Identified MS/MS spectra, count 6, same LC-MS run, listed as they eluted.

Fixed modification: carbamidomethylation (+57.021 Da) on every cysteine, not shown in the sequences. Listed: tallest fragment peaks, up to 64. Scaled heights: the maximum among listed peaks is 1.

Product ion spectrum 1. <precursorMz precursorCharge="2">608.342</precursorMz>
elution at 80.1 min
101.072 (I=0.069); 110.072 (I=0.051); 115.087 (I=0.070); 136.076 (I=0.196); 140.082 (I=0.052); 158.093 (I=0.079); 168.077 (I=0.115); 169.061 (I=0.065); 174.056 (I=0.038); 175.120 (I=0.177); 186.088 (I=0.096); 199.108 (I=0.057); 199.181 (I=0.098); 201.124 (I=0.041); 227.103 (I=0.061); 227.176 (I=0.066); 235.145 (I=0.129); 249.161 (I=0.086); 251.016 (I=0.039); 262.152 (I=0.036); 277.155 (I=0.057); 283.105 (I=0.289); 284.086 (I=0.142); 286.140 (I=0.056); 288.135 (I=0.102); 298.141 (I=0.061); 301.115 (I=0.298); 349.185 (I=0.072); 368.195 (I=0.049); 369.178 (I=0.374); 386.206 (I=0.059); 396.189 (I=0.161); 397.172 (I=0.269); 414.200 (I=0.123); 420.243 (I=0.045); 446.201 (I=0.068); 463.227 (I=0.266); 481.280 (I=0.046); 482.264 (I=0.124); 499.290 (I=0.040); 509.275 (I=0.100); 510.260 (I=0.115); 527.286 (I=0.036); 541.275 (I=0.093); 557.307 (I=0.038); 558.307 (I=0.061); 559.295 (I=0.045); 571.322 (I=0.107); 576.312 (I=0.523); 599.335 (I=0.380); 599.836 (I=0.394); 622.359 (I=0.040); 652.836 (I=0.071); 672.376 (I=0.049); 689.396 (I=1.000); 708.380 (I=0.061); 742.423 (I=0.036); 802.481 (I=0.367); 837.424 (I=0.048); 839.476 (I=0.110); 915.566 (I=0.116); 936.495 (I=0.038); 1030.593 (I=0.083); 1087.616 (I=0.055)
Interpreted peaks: [(175.120, "y1 +R"), (262.152, "y2 +S"), (349.185, "y3 +S"), (463.227, "y4 +N"), (576.312, "y5 +I"), (689.396, "y6 +I"), (802.481, "y7 +I"), (915.566, "y8 +L"), (1030.593, "y9 +D"), (1087.616, "y10 +G"), (186.088, "b2 +QG"), (301.115, "b3 +D"), (414.200, "b4 +L"), (527.286, "b5 +I"), (446.201, "y4-NH3"), (558.307, "y5-H2O"), (672.376, "y6-NH3"), (168.077, "b2-H2O"), (169.061, "b2-NH3"), (283.105, "b3-H2O"), (284.086, "b3-NH3"), (396.189, "b4-H2O"), (397.172, "b4-NH3"), (509.275, "b5-H2O"), (510.260, "b5-NH3"), (622.359, "b6-H2O"), (101.072, "a1"), (158.093, "a2"), (386.206, "a4"), (499.290, "a5"), (599.335, "precursor-H2O++"), (199.181, "LI-CO internal"), (227.176, "LI internal"), (286.140, "GDL internal"), (599.836, "precursor-H2O++ iso1")]
What it could be:
1) QGDLIIINSSR	99%
Elemental formula: C51H90N16O18
Explained intensity: 72%
Source protein: Probable imidazolonepropionase (AMDHD1, Q96NU7)

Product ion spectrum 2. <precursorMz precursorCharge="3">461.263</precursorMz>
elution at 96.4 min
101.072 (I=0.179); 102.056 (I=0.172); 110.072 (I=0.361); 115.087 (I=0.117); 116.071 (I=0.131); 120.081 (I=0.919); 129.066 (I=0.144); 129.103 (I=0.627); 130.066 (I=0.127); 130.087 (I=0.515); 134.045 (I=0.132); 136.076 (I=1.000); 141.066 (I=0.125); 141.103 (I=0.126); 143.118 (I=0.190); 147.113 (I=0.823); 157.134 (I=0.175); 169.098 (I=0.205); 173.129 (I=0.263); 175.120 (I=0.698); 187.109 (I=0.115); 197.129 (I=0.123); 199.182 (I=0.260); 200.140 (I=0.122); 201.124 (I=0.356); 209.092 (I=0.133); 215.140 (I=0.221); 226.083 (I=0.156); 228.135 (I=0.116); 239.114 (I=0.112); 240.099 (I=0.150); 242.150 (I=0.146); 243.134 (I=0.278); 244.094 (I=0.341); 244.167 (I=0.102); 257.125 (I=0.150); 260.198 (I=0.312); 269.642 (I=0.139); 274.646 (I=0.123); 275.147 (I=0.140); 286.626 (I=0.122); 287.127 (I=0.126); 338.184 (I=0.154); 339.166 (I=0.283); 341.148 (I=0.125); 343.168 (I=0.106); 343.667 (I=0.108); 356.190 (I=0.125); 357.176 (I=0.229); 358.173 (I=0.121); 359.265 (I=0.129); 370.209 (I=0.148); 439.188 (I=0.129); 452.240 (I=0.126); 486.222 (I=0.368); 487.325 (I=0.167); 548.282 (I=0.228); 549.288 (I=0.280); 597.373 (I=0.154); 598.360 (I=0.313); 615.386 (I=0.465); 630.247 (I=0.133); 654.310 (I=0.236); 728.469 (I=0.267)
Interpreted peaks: [(147.113, "y1 +K"), (260.198, "y2 +L"), (359.265, "y3 +V"), (487.325, "y4 +Q"), (244.167, "y4++"), (615.386, "y5 +Q"), (728.469, "y6 +I"), (243.134, "b2 +LE"), (357.176, "b3 +N"), (486.222, "b4 +E"), (654.310, "b6 +PA"), (129.103, "y1-H2O"), (130.087, "y1-NH3"), (598.360, "y5-NH3"), (339.166, "b3-H2O"), (215.140, "a2"), (341.148, "NEP internal"), (370.209, "IQQ internal"), (101.072, "imm Q"), (102.056, "imm E")]
What it could be:
1) LENEPAIQQVLK	99%
Elemental formula: C61H104N16O20
Explained intensity: 39%
Source protein: Peroxisomal acyl-coenzyme A oxidase 2 (ACOX2, Q99424)

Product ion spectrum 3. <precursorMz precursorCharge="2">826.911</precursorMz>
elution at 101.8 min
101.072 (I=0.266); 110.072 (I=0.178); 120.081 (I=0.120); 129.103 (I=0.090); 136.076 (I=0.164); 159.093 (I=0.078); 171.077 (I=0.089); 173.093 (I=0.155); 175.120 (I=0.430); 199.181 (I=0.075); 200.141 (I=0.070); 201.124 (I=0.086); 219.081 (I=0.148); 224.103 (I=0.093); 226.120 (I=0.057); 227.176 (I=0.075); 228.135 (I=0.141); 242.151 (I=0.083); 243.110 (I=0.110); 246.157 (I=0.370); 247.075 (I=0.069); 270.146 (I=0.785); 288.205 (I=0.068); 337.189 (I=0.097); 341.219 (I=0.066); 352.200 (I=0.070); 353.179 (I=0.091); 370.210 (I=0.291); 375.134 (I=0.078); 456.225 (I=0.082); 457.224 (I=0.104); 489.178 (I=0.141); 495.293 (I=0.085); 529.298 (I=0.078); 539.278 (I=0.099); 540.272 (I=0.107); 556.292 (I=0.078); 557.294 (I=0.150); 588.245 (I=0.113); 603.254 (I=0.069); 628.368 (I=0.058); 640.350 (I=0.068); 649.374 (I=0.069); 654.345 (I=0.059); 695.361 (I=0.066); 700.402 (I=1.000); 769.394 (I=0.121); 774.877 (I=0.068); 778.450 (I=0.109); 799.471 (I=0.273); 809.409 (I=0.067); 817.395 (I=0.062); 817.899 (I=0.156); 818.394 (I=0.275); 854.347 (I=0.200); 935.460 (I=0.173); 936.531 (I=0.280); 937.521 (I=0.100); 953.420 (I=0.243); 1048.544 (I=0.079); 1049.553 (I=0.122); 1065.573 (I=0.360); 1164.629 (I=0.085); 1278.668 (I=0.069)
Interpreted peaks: [(175.120, "y1 +R"), (700.402, "y6"), (799.471, "y7 +V"), (936.531, "y8 +H"), (1065.573, "y9 +E"), (1164.629, "y10 +V"), (769.394, "y13++ +MQN"), (247.075, "b2 +N[+0.9840]M"), (375.134, "b3 +Q"), (489.178, "b4 +N"), (588.245, "b5 +V"), (854.347, "b7 +EH"), (953.420, "b8 +V"), (1048.544, "y9-NH3"), (695.361, "y12-NH3++"), (219.081, "a2"), (817.899, "precursor-H2O++"), (818.394, "precursor-NH3++"), (201.124, "LS internal"), (243.110, "QN internal"), (101.072, "imm Q"), (110.072, "imm H")]
What it could be:
1) N[+0.9840]MQNVEHVPLSLDR	99%
Elemental formula: C69H113N21O24S
Explained intensity: 49%
Source protein: Proteasome subunit beta type-1 (PSMB1, P20618)

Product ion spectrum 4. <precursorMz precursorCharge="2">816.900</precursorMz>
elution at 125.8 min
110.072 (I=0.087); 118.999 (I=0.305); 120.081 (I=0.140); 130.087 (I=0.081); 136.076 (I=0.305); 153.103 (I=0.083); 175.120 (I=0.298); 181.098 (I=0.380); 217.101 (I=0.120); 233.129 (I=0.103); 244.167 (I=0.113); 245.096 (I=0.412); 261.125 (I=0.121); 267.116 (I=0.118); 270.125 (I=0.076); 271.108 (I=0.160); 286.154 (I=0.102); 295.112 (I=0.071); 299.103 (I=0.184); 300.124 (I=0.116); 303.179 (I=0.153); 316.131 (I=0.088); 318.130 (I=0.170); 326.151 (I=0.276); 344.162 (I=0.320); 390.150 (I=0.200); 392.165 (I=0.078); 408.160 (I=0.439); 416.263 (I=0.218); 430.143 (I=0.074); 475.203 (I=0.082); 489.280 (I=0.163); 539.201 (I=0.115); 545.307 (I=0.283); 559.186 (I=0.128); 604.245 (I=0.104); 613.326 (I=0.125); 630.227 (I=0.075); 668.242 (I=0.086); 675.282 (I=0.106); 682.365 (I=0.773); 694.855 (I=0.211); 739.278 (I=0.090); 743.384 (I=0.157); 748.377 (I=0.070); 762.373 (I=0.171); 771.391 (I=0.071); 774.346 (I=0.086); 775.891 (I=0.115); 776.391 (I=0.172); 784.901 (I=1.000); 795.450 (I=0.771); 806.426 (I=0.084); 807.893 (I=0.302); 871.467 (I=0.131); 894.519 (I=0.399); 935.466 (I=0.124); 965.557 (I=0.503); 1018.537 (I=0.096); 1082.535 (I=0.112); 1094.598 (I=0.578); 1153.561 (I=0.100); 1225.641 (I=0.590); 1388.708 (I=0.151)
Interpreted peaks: [(175.120, "y1 +R"), (303.179, "y2 +Q"), (416.263, "y3 +I"), (545.307, "y4 +E"), (682.365, "y5 +H"), (795.450, "y6 +I"), (894.519, "y7 +V"), (965.557, "y8 +A"), (1094.598, "y9 +E"), (1225.641, "y10 +M"), (613.326, "y10++"), (1388.708, "y11 +Y"), (694.855, "y11++"), (743.384, "y12++ +P"), (245.096, "b2 +M[+15.9949]P"), (408.160, "b3 +Y"), (539.201, "b4 +M"), (668.242, "b5 +E"), (739.278, "b6 +A"), (286.154, "y2-NH3"), (181.098, "b2-CH4SO"), (344.162, "b3-CH4SO"), (390.150, "b3-H2O"), (475.203, "b4-CH4SO"), (604.245, "b5-CH4SO"), (675.282, "b6-CH4SO"), (217.101, "a2"), (784.901, "precursor-CH4SO++"), (807.893, "precursor-H2O++"), (233.129, "PY-CO internal"), (261.125, "PY internal"), (267.116, "YM-CO internal"), (295.112, "YM internal"), (392.165, "PYM internal"), (110.072, "imm H"), (136.076, "imm Y")]
What it could be:
1) M[+15.9949]PYMEAVIHEIQR	99%
Elemental formula: C71H113N19O21S2
Explained intensity: 74%

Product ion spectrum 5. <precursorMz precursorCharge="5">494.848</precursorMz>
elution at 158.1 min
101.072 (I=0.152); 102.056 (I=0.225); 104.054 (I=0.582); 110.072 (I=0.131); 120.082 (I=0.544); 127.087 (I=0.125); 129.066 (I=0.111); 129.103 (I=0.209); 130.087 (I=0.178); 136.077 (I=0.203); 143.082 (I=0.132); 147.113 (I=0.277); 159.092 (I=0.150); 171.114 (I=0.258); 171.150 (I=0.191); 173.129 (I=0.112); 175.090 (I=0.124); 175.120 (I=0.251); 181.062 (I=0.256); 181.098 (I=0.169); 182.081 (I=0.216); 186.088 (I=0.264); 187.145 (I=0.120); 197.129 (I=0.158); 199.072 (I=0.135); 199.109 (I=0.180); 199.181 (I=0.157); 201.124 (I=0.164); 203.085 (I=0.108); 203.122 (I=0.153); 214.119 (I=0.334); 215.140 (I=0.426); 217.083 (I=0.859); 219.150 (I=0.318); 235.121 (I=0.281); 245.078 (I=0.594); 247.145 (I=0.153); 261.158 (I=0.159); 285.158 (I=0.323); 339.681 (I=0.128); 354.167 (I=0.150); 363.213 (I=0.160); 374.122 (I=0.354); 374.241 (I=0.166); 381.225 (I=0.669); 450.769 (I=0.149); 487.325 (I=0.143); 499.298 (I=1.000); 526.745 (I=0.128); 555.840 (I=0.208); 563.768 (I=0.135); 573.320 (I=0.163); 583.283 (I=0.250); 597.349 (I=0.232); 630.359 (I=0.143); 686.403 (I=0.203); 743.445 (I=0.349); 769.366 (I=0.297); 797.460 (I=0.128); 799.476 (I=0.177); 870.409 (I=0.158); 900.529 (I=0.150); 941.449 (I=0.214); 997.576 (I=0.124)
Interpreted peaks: [(147.113, "y1 +K"), (381.225, "y3 +PH"), (583.283, "y5 +SD"), (769.366, "y6 +W"), (870.409, "y7 +T"), (941.449, "y8 +A"), (563.768, "y10++ +GQ"), (214.119, "b2 +VN"), (285.158, "b3 +A"), (129.103, "y1-H2O"), (130.087, "y1-NH3"), (363.213, "y3-H2O"), (526.745, "y9-NH3++"), (101.072, "imm Q"), (104.054, "imm M"), (110.072, "imm H"), (159.092, "imm W")]
What it could be:
1) VNAVNPTVVMTSMGQATWSDPHK	90%
Elemental formula: C106H168N30O34S2
Explained intensity: 28%
Source protein: L-xylulose reductase (DCXR, Q7Z4W1)

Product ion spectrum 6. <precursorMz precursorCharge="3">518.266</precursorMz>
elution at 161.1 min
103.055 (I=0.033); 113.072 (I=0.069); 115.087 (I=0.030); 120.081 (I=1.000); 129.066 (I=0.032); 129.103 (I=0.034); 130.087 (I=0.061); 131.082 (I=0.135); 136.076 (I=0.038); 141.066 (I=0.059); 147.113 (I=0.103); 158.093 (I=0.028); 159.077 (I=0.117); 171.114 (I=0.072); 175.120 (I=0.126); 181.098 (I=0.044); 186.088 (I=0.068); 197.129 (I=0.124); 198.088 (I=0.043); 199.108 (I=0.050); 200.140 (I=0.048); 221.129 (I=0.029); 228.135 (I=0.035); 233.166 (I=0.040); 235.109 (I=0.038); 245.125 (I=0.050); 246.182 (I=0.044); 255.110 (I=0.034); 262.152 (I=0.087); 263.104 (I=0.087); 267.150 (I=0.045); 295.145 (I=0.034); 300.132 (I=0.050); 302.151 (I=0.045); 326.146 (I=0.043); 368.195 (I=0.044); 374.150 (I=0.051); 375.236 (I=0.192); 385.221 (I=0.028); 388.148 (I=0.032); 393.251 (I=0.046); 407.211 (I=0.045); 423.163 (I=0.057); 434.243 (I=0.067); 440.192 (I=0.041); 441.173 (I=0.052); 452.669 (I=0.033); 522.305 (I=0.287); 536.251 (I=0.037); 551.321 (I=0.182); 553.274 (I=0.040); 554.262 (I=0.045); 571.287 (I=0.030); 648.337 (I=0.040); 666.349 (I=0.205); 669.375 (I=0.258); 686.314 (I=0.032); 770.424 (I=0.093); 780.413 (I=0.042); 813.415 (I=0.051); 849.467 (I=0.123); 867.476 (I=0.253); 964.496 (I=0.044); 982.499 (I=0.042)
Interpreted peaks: [(175.120, "y1 +R"), (262.152, "y2 +S"), (375.236, "y3 +L"), (522.305, "y4 +F"), (669.375, "y5 +F"), (770.424, "y6 +T"), (867.476, "y7 +P"), (434.243, "y7++"), (982.499, "y8 +D"), (159.077, "b2 +GT"), (571.287, "b7"), (686.314, "b8 +D"), (158.093, "y1-NH3"), (245.125, "y2-NH3"), (849.467, "y7-H2O"), (964.496, "y8-H2O"), (141.066, "b2-H2O"), (198.088, "b3-H2O"), (255.110, "b4-H2O"), (326.146, "b5-H2O"), (440.192, "b6-H2O"), (441.173, "b6-NH3"), (553.274, "b7-H2O"), (554.262, "b7-NH3"), (131.082, "a2"), (129.066, "GA internal"), (171.114, "PT-CO internal"), (181.098, "PT-H2O internal"), (186.088, "AN internal"), (199.108, "PT internal"), (200.140, "NI-CO internal"), (228.135, "NI internal"), (267.150, "FF-CO internal"), (295.145, "FF internal"), (300.132, "GGAN internal"), (120.081, "imm F")]
What it could be:
1) GTGGANIDPTFFLSR	99%
Elemental formula: C69H105N19O22
Explained intensity: 69%
Source protein: Cytochrome P450 2A6 (CYP2A6, P11509)

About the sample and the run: The sample was sourced from Homo sapiens. The sample: method: Q Exactive, LC-MS/MS. For digestion, trypsin was used. Fragmentation was carried out by HCD.